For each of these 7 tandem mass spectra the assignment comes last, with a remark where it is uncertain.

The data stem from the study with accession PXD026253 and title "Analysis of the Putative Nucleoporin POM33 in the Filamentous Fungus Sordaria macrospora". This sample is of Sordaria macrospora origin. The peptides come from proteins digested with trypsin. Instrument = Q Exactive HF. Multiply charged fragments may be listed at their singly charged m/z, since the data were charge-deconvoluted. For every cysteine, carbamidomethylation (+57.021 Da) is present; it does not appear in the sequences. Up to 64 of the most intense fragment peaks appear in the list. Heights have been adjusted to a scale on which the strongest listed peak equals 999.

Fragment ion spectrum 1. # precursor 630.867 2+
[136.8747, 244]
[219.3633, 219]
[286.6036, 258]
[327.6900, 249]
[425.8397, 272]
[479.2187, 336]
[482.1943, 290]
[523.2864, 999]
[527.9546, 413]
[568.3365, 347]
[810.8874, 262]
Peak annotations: none
Peptide call: none found

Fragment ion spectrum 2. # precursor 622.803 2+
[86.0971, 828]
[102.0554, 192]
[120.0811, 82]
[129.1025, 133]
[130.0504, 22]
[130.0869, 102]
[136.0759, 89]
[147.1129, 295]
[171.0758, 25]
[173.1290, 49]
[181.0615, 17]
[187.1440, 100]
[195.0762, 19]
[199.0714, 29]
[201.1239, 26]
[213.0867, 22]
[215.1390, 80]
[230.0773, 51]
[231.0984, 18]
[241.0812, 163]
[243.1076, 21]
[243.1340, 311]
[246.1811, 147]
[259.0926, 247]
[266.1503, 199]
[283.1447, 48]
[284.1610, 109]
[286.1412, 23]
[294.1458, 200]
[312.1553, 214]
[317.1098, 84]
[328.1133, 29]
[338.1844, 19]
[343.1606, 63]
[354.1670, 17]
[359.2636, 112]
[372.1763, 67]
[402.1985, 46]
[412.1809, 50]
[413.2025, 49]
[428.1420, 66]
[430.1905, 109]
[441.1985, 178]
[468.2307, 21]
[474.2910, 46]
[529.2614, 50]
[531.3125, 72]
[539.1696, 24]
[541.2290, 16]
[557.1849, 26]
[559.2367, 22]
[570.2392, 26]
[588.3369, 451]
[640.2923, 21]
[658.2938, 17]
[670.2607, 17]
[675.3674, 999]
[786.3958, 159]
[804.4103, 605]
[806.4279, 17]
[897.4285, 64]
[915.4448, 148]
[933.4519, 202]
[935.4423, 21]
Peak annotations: none
Peptide call: no peptide assigned

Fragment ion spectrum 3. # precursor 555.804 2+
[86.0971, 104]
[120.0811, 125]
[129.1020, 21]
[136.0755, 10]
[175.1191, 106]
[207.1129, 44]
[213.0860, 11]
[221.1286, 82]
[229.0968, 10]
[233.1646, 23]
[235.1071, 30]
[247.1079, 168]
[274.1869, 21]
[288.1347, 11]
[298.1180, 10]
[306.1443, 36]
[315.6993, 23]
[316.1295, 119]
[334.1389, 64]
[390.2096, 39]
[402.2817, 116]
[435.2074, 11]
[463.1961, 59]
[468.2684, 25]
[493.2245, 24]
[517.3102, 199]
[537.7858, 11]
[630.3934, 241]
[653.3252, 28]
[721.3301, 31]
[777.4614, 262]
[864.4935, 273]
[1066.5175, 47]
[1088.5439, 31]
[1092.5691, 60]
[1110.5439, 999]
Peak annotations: none
Peptide call: unassigned

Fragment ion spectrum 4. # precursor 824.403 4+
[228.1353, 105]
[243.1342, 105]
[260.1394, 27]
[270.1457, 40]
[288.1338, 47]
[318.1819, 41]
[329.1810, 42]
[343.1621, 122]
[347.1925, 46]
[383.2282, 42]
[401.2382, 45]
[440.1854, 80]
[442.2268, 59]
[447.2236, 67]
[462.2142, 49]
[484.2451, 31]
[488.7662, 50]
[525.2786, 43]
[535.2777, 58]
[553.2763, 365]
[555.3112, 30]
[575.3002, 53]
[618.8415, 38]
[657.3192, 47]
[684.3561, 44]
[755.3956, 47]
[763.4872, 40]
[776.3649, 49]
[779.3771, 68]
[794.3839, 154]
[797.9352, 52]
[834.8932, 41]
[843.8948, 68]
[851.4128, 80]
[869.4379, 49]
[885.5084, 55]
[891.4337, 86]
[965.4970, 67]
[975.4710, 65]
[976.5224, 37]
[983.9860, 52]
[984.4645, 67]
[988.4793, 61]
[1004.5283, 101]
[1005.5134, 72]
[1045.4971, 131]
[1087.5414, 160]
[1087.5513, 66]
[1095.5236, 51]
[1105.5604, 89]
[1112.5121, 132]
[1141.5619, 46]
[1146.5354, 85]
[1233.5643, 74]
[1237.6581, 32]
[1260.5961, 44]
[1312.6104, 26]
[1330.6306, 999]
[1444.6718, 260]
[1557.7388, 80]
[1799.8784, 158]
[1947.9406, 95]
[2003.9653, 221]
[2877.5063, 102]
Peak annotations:
- y3, 347.1925
- y4, 462.2142
- y5, 575.3002
- y7, 851.4128
- y8, 988.4793
- y9, 1045.4971
- y10, 1146.5354
- y11, 1233.5643
- y12, 1330.6306
- y13, 1444.6718
- y14, 1557.7388
- y14++, 779.3771
- y15++, 843.8948
- y16, 1799.8784
- y18, 2003.9653
- y19++, 1095.5236
- b4, 440.1854
- b5, 553.2763
- b8, 794.3839
- b9, 891.4337
- b10, 1004.5283
- b11, 1105.5604
- b16++, 869.4379
- y3-H2O, 329.1810
- y12-H2O, 1312.6104
- y15-H2O++, 834.8932
- b8-H2O, 776.3649
- b11-H2O, 1087.5513
- b18-NH3, 1947.9406
- a5, 525.2786
- a10, 976.5224
- int. NL, 228.1353
- int. LE, 243.1342
- int. TW-CO, 260.1394
- int. TW, 288.1338
- int. GFL, 318.1819
- int. PSTG, 343.1621
- int. GFLE, 447.2236
Peptide call: TSHNLPSGPITWGFLELNPSTGHFEIDEAK (99%)
Elemental formula: C149H220N38O47
Matched intensity: 74%
Bond coverage: 20 of 29
From protein: Reverse transcriptase domain-containing protein (SMACR_06591, A0A8S8ZYK5)
Location: 582-611
Order taken from the database: T1-N4, P6-G8, G13-F14, F24-E25, E28-K30

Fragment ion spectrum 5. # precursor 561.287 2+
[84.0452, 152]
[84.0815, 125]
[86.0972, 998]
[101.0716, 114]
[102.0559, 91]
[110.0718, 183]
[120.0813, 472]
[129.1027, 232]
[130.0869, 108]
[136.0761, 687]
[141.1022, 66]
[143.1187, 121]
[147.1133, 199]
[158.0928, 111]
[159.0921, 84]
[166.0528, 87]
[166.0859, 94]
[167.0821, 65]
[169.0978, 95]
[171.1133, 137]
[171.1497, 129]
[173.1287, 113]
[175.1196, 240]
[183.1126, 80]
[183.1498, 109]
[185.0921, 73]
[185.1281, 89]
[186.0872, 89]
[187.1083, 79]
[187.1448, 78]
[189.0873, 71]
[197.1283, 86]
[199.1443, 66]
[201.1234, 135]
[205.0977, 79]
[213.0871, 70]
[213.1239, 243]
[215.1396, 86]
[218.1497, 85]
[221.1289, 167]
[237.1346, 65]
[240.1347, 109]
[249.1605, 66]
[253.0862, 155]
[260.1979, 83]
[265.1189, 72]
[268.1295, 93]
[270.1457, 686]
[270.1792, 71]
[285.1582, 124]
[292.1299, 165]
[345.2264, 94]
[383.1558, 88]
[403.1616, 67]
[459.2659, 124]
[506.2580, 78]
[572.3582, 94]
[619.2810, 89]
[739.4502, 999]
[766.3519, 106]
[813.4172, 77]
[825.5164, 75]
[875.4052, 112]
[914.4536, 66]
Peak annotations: none
Peptide call: no confident match

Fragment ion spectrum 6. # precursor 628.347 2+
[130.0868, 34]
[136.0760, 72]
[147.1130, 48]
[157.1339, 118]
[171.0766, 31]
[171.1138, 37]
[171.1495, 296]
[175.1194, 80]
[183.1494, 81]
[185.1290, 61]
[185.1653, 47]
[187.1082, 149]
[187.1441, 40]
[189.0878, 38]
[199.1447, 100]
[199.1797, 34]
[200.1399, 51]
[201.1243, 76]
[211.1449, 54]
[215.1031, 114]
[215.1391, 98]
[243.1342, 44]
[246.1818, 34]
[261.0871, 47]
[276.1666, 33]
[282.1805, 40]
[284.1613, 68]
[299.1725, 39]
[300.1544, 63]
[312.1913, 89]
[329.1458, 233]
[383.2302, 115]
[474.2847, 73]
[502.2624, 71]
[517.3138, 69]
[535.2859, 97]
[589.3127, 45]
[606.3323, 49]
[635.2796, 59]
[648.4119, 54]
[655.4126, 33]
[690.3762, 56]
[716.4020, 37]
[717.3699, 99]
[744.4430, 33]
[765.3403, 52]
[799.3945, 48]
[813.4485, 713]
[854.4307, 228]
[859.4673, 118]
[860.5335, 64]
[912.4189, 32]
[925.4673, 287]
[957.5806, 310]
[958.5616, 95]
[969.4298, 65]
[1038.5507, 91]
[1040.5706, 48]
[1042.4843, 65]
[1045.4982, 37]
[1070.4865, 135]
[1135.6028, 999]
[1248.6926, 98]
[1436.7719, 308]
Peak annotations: none
Peptide call: unassigned

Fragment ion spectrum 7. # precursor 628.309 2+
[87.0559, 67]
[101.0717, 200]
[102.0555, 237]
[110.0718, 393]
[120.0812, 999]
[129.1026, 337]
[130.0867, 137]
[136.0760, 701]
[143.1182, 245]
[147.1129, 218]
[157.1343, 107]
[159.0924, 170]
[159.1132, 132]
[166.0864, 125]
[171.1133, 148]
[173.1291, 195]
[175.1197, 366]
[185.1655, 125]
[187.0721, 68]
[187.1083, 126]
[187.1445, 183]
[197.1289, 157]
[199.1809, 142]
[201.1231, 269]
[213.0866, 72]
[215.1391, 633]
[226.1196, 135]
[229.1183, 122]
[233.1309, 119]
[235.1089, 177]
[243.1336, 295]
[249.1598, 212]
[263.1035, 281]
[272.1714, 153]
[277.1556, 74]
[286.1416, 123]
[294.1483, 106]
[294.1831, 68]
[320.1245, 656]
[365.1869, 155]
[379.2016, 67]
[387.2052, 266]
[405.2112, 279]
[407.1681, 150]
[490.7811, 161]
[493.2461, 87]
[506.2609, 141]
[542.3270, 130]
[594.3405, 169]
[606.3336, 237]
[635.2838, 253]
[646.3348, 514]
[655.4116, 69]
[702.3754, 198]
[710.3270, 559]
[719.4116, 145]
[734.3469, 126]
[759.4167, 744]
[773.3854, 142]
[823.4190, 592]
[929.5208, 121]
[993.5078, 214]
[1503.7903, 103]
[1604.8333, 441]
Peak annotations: none
Peptide call: unknown